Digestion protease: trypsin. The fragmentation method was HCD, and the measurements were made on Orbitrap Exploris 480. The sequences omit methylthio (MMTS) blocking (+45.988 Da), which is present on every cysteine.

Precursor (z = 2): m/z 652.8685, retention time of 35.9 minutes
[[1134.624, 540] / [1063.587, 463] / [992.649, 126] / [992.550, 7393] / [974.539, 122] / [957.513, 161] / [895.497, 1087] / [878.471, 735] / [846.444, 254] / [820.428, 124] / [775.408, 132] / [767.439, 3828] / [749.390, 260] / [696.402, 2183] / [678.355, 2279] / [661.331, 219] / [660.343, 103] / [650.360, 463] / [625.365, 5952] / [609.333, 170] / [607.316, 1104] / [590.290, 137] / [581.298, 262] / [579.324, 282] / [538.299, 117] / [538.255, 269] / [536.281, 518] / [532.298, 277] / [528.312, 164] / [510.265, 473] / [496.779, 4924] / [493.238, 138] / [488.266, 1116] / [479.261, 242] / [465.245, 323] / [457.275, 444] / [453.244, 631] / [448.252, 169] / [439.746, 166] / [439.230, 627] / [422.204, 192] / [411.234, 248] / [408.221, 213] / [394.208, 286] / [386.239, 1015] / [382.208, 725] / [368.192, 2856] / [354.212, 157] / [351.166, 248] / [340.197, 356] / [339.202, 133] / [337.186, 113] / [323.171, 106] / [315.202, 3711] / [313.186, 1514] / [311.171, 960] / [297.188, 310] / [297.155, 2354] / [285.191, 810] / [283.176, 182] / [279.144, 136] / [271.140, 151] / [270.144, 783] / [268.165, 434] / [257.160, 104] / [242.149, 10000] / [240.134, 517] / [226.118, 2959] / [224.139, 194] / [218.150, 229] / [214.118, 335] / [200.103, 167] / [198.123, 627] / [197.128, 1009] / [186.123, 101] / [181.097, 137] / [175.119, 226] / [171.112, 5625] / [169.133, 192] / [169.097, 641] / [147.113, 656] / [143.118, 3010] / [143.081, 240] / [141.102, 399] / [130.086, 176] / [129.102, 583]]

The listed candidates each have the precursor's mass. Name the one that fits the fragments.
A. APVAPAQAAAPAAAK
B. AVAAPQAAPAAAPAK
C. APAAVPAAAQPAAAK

B
The b and y ions that match come to 7 for A, 21 for B and 8 for C.

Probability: 99%
Labelled peaks: 147.113 = y1, 218.150 = y2, 315.202 = y3, 386.239 = y4, 457.275 = y5, 528.312 = y6, 625.365 = y7, 696.402 = y8, 767.439 = y9, 895.497 = y10, 448.252 = y10^2, 992.550 = y11, 496.779 = y11^2, 1063.587 = y12, 532.298 = y12^2, 1134.624 = y13, 171.112 = b2, 242.149 = b3, 313.186 = b4, 538.299 = b6, 609.333 = b7, 129.102 = y1-H2O, 130.086 = y1-NH3, 878.471 = y10-NH3, 488.266 = y11-NH3^2, 224.139 = b3-H2O, 143.118 = a2, 285.191 = a4, 141.102 = internal AP-CO, 143.081 = internal AA, 169.097 = internal AP, 198.123 = internal PQ-CO, 200.103 = internal QA, 214.118 = internal AAA, 226.118 = internal PQ, 240.134 = internal AAP, 271.140 = internal QAA, 297.155 = internal APQ, 311.171 = internal AAPA, 339.202 = internal VAAP, 368.192 = internal AAPQ, 408.221 = internal PAAAP, 465.245 = internal PQAAP, 479.261 = internal PAAAPA, 536.281 = internal PQAAPA